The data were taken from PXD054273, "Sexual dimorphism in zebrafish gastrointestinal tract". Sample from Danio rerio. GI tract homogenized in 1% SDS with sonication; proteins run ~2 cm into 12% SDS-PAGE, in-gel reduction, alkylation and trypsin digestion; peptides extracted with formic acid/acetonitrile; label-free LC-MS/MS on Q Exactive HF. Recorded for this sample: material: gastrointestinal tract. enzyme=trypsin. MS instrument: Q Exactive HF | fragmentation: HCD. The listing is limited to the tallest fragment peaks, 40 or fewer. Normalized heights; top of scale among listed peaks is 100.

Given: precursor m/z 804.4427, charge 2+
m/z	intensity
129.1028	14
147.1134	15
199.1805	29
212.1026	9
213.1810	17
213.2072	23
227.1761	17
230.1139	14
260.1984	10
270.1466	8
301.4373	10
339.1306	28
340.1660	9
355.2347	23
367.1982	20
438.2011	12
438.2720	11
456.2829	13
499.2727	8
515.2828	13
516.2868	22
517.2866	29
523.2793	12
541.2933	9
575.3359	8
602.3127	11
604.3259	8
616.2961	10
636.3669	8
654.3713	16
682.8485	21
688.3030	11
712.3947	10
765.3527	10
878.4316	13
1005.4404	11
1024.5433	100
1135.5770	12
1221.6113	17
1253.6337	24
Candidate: LLQTQPSQHSDIIK [0.99]
Mods: none | Monoisotopic mass: 1606.8679 Da | Bond coverage: 8 of 13 | Precursor neutral mass: 1606.871 Da | Order taken from the database: P6-Q8, S10-I12
Peak labels:
147.1134: y1
260.1984: y2
575.3359: y5
712.3947: y6
1024.5433: y9
227.1761: b2
355.2347: b3
456.2829: b4
129.1028: y1-H2O
1135.5770: y10-NH3
682.8485: y12-NH3 2+
438.2720: b4-H2O
199.1805: a2
212.1026: int QT-H2O
230.1139: int QT